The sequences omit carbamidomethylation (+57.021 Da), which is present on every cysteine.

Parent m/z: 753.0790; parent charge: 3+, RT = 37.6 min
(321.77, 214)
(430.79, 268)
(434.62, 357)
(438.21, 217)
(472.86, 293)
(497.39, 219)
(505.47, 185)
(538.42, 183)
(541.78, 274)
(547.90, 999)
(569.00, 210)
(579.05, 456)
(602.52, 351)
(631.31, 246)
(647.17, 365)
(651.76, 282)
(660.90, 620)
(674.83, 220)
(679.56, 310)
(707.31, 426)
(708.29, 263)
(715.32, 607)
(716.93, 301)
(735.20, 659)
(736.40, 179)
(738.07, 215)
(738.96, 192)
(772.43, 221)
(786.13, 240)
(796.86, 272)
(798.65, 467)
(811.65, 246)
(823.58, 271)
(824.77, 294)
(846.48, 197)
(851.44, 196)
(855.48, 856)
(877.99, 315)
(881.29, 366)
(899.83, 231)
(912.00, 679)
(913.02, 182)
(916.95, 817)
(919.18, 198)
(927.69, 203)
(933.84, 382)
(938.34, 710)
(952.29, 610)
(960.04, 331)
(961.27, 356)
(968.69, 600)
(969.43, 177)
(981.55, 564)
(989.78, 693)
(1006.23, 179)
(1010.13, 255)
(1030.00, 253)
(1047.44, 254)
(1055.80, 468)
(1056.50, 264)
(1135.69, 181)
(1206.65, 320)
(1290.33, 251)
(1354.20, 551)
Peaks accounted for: {"y(6)": 660.90, "y(8)": 881.29, "y(9)": 938.34, "y(18)++": 912.00, "y(19)++": 968.69, "b(3)": 321.77, "b(5)": 547.90, "b(15)++": 716.93, "b(21)++": 1055.80, "y(13)-NH3": 1290.33, "y(16)++ or b(16)++": 798.65, "y(17)++ or b(17)++": 855.48}
Proposed peptides:
1) TGYLIISSDKGLAGGYNSSILK - 0.99
PTMs: none; Elemental formula: C101H165N25O33; Calculated mass: 2256.2002 Da; Precursor mass error: +6.6 ppm; Share of listed intensity explained: 29%; Bond coverage: 8 of 21; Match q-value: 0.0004; Protein match: ATP synthase gamma chain (atpG, A0A2T5IN58); Residues: 93-114; Protein's organism: Trichococcus patagoniensis

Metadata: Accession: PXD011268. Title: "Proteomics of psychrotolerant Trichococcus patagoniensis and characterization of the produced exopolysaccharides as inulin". The sample analysed here came from Trichococcus patagoniensis. Sample details: strain: DSM 18806T; material: cells; treatment: growth at 30 °C; extract: French press lysate, in-gel tryptic digest; fraction: gel slice c. Proteins were proteolysed with trypsin. Recorded with CID fragmentation (instrument: LTQ Orbitrap). MS2 resolution: low (0.5 m/z tolerance).